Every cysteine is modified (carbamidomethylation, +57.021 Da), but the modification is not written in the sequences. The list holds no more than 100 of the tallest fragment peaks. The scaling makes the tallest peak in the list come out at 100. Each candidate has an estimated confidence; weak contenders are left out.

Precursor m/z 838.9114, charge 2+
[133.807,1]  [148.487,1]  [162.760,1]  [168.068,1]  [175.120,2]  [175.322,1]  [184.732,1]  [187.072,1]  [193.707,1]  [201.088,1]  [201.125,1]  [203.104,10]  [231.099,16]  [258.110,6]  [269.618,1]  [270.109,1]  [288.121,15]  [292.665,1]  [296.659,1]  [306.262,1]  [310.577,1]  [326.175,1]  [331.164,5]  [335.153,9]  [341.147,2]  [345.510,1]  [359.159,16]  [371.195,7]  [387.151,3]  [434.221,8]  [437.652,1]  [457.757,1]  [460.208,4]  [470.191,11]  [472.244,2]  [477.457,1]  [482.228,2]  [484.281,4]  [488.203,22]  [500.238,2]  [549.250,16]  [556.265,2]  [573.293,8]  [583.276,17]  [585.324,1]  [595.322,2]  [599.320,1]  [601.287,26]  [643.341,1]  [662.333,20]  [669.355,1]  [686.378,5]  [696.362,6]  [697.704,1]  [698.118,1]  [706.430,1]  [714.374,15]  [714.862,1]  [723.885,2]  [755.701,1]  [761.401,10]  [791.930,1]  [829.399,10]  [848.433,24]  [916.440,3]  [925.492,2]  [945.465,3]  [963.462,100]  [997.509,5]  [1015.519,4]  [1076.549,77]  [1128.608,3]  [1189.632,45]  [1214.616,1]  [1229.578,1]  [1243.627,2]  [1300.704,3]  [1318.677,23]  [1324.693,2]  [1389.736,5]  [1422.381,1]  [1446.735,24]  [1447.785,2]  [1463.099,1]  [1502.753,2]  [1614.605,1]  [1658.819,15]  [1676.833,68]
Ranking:
1. TEGAELIDSVLDVCR, probability 0.99
Chemical formula: C69H117N19O27S
Theoretical neutral mass: 1675.8087 Da
Precursor error: -0.3 ppm
Bonds covered: 13 of 14
Precursor neutral mass: 1675.808 Da
Peptide ends: one end was not made by the enzyme
Assignments: y8 963.462, y9 1076.549, p 1676.833, y10 1189.632, b6 601.287, y7 848.433, y13 1446.735, y11 1318.677, b5 488.203, y5 662.333, b6-H2O 583.276, b2 231.099, b4 359.159, y4 549.250, b3 288.121, b7 714.374, b5-H2O 470.191, a2 203.104, y6 761.401, b8 829.399, y2 335.153, y3 434.221, a6 573.293, internal-GAEL 371.195, internal-EGA 258.110, b7-H2O 696.362, a4 331.164, a7 686.378, a5 460.208, b9 916.440, internal-EGAE 387.151, y10++ 595.322, y1 175.120, b12 1243.627, b4-H2O 341.147, internal-AE 201.088, internal-EG 187.072, b3-H2O 270.109, y13-H2O++ 714.862

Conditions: Biological source: Diplonema papillatum. The sample: strain: ATCC 50162; material: cells; medium: ocean salt medium with 1% horse serum and 0.04% yeast extract; time: late exponential phase. The sample was digested using trypsin. The spectra were recorded on LTQ Orbitrap Elite. These are deconvoluted peaks, so an ion of higher charge, the precursor included, can appear at its 1+ m/z.